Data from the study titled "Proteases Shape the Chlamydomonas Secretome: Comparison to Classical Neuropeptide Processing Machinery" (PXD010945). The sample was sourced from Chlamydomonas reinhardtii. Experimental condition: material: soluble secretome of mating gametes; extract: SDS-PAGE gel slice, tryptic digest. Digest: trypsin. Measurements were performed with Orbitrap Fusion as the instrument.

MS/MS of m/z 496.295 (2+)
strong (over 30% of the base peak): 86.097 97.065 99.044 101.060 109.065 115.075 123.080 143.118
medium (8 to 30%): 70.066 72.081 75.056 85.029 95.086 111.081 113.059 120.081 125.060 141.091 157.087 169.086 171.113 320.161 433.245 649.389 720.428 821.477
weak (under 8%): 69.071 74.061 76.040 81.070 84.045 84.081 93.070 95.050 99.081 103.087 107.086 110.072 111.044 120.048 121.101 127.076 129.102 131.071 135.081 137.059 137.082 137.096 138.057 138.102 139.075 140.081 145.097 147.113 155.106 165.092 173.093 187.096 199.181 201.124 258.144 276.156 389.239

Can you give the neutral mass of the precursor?
The calculation (m/z − 1.00728) × 2 returns 990.575 Da.

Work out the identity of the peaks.
147.113: y1, 276.156: y2, 389.239: y3, 649.389: y5, 720.428: y6, 821.477: y7, 171.113: b2, 129.102: y1-18, 258.144: y2-18, 143.118: a2, 320.161: int. TAF, 433.245: int. ITAF, 74.061: T immonium, 84.045: E-18 immonium, 84.081: K-17 immonium, 86.097: L/I immonium, 120.081: F immonium

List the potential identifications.
GITAFLIEK
Estimated probability: 99%
Other candidates: none

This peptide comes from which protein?
Isovaleryl-CoA dehydrogenase, mitochondrial (CHLRE_06g296400v5, A8IPE0), residues 219 to 227.

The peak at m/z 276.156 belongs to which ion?
The ion y2 gives the peak at m/z 276.156; it corresponds to the last 2 residues (EK), charge 1+.